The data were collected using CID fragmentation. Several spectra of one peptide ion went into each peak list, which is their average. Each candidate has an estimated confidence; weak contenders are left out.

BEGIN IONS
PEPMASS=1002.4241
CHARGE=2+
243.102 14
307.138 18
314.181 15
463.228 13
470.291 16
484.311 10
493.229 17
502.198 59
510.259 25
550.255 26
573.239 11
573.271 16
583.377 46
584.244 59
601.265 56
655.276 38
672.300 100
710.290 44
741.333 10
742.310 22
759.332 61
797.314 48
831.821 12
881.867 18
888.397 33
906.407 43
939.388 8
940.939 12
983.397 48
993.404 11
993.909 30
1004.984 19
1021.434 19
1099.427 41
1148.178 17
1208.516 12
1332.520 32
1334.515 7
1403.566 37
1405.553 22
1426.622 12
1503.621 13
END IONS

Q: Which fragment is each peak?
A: y2 +C(cam)K (307.14) | y4 +GV (463.23) | y5 +S (550.26) | y6 +C(cam) (710.29) | y7 +S (797.31) | y8 +W (983.40) | y11 +SFD (1332.52) | y12 +A (1403.57) | y14++ +C(cam)V (831.82) | b3 +AGN (243.10) | b5 +VC(cam) (502.20) | b6 +V (601.27) | b7 +A (672.30) | b8 +S (759.33) | b9 +F (906.41) | b10 +D (1021.43) | b6-NH3 (584.24) | b7-NH3 (655.28) | b8-H2O (741.33) | b8-NH3 (742.31) | b9-H2O (888.40) | a6 (573.27) | p-H2O++ (993.40) | p-NH3++ (993.91)

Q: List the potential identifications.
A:
* AGNVC(cam)VASFDWSC(cam)SGVC(cam)K [99%]

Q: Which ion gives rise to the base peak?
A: The peak at m/z 672.300 comes from b7, that is, the first 7 residues (AGNVCVA), charge 1+.

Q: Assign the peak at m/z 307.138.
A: m/z 307.138 is assigned as y2, that is, the last 2 residues (CK), charge 1+.